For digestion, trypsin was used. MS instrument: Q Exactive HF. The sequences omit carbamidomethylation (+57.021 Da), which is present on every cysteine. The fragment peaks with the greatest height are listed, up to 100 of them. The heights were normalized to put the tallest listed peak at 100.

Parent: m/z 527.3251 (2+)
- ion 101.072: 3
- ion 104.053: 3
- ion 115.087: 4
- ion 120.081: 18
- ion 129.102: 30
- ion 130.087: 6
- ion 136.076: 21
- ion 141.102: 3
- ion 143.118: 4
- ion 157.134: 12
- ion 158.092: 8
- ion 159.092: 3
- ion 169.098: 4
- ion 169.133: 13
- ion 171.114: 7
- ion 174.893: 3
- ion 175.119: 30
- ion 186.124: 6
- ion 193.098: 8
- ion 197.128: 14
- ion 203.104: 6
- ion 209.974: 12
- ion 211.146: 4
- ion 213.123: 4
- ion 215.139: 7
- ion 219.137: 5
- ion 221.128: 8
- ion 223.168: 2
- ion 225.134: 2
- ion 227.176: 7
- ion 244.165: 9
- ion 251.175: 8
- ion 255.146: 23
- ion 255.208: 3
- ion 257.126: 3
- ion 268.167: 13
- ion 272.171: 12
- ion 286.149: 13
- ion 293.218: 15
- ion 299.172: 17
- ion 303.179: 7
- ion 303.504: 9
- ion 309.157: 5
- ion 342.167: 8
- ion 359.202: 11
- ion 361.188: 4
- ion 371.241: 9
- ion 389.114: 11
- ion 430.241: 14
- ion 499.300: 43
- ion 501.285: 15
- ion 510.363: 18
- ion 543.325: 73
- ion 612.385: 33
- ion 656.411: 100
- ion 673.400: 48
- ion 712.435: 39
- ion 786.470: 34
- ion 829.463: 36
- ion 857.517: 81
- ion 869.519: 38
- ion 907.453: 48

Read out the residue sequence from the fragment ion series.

Neutral precursor mass: 1052.636 Da, from m/z 527.3251 at charge 2+.

With water plus a proton (19.018) as the starting point, the y ladder from the C-terminus reads:
y1 175.119: +156.101 = R
y2 272.171: +97.052 = P
y3 359.202: +87.031 = S
y4 430.241: +71.039 = A
y5 543.325: +113.084 = L/I
y6 656.411: +113.086 = L/I
y8 869.519: +213.108 = a gap consistent with G + R, or N + V
Beyond the last y ion, up to the whole peptide (MH+): 184.12 = a gap consistent with A + L/I

From these steps alone: [184.12 Da][213.108 Da]LLASPR. Each L may be isoleucine.

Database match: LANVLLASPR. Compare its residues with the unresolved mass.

LA accounts for the 184.12 gap (calc. 184.121).
NV accounts for the 213.108 gap (calc. 213.111).
The peptide's calculated mass is 1052.634 Da.

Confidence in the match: firm, 99%
Peak annotations: 656.411 = y6 | 543.325 = y5 | 869.519 = y8 | 175.119 = y1 | 255.146 = y2-17 | 299.172 = b3 | 430.241 = y4 | 157.134 = a2 | 272.171 = y2 | 359.202 = y3 | 158.092 = y1-17